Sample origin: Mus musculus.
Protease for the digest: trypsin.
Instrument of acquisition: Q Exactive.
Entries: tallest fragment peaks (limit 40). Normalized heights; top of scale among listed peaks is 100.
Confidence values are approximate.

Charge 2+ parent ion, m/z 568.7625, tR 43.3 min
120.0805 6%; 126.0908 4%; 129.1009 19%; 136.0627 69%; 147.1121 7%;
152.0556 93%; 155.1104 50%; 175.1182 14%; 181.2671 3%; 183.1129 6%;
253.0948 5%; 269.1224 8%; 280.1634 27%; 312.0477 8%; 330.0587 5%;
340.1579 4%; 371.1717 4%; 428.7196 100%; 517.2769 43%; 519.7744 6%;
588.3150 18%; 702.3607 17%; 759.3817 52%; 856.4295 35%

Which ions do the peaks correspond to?
147.1121 is y1 +K | 517.2769 is y4 +PC(cam)L | 588.3150 is y5 +A | 702.3607 is y6 +N | 759.3817 is y7 +G | 856.4295 is y8 +P | 428.7196 is y8++ | 129.1009 is y1-H2O | 183.1129 is b2-H3PO4 | 280.1634 is b3-H3PO4 | 253.0948 is a2 | 519.7744 is precursor-H3PO4++ | 269.1224 is int. PGN | 340.1579 is int. PGNA | 371.1717 is int. PC(cam)L

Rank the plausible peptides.
- S(ph)LPGNAPC(cam)LK (confident)

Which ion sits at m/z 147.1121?
What appears at m/z 147.1121 is y1, namely the last residue (K), charge 1+.